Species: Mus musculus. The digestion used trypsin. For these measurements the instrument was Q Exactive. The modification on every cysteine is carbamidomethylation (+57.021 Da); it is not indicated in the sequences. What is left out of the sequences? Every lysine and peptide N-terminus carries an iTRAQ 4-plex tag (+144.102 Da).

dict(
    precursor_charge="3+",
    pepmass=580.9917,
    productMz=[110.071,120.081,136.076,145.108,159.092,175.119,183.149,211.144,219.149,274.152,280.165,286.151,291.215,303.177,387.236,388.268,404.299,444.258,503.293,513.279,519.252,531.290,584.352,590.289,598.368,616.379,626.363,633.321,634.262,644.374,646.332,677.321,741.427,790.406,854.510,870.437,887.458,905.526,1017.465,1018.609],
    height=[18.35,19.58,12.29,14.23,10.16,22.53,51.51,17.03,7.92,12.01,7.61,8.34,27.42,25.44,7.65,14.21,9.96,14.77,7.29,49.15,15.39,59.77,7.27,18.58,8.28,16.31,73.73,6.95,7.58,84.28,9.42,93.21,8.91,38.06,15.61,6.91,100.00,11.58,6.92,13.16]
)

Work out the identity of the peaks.
y1 175.12, y2 303.18, y4 519.25, y5 590.29, y6 677.32, y7 790.41, y8 887.46, b1 274.15, b2 387.24, b3 444.26, b4 531.29, b5 644.37, b6 741.43, b7 854.51, y2-NH3 286.15, y8-NH3 870.44, b4-H2O 513.28, b5-H2O 626.36, a4 503.29, a5 616.38, internal-LP-CO 183.15, internal-LP 211.14, tag ion 145.11

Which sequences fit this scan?
1) ELGSLPLPLSASEQR - 0.99

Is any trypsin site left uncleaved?
Zero.